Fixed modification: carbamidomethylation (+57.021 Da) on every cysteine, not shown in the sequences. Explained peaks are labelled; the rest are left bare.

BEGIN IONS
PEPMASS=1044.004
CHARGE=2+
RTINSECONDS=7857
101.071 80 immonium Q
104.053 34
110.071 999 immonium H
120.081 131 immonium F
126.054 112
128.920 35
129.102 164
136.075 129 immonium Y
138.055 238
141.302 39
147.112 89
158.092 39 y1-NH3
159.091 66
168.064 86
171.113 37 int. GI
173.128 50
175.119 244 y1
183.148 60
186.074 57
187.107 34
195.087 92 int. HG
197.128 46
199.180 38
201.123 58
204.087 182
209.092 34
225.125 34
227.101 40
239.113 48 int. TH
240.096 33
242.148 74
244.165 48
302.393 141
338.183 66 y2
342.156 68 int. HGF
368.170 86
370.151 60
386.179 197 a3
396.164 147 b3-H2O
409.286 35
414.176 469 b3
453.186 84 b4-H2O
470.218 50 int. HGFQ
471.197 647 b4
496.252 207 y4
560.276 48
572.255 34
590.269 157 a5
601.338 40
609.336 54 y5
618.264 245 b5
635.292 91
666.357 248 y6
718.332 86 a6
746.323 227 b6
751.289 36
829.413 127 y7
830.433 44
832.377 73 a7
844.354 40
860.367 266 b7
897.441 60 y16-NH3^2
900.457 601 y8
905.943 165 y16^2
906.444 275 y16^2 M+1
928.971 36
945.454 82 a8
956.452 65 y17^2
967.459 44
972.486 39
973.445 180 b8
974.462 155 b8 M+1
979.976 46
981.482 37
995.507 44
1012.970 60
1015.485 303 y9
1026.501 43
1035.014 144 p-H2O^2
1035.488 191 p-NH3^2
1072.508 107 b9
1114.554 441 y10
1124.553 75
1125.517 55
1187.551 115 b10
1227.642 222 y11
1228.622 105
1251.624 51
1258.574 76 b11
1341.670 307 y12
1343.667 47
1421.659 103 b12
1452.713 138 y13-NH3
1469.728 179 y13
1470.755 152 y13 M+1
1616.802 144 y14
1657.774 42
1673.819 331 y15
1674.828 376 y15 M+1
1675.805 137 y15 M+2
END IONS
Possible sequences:
1) (+27.99)-FTHGFQNIVDAYGIGTYR | likely, 80%
2) FT(+27.99)HGFQNIVDAYGIGTYR | long shot, 10%
The site of the modification is ambiguous.

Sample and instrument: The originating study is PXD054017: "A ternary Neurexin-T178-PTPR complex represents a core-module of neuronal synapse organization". The study's record names Mus musculus and Rattus norvegicus. Sample details: material: brain membrane fraction; treatment: none (input membranes); method: Q Exactive HF-X, HCD top25. The digesting enzyme was trypsin. Fragmentation used: HCD.